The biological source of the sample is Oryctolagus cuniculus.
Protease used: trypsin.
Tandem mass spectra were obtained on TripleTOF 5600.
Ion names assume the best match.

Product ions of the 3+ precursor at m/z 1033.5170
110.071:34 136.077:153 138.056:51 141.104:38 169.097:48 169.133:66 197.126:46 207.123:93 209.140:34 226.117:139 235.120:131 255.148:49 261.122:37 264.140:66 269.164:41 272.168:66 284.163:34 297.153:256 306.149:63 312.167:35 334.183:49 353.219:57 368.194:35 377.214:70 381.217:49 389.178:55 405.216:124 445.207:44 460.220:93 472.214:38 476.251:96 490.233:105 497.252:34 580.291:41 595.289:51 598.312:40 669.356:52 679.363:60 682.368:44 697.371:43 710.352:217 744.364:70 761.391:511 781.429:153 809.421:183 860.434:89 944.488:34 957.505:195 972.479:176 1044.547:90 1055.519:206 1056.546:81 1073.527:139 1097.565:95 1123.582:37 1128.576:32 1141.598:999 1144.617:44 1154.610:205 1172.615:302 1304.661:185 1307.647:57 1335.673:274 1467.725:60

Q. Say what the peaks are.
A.
ion	m/z
immonium H	110.071
immonium Y	136.077
internal AP	169.097
internal PV-28	169.133
internal PV	197.126
internal PH-28	207.123
internal PQ	226.117
internal PH	235.120
y2-17	255.148
internal YP	261.122
y2	272.168
internal SPV	284.163
internal PAQ	297.153
b3	306.149
internal PQY	389.178
b4	405.216
internal YPSP	445.207
internal YPAQ	460.220
b5	476.251
internal PHVY	497.252
a7	682.368
b7	710.352
y6-17	744.364
y6	761.391
a8	781.429
b8	809.421
y8	957.505
b9	972.479
y9	1044.547
b10-18	1055.519
b10	1073.527
y10-18	1123.582
y10	1141.598
a11	1144.617
b11-18	1154.610
b11	1172.615
y11	1304.661
b12	1335.673
y12	1467.725

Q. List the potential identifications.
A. (-17.03)-QPPVAPHVYTVYPAQYYPSPVPQYTPR - 99%

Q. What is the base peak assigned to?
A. The ion at m/z 1141.598 is y10, corresponding to the last 10 residues (PSPVPQYTPR), charge 1+.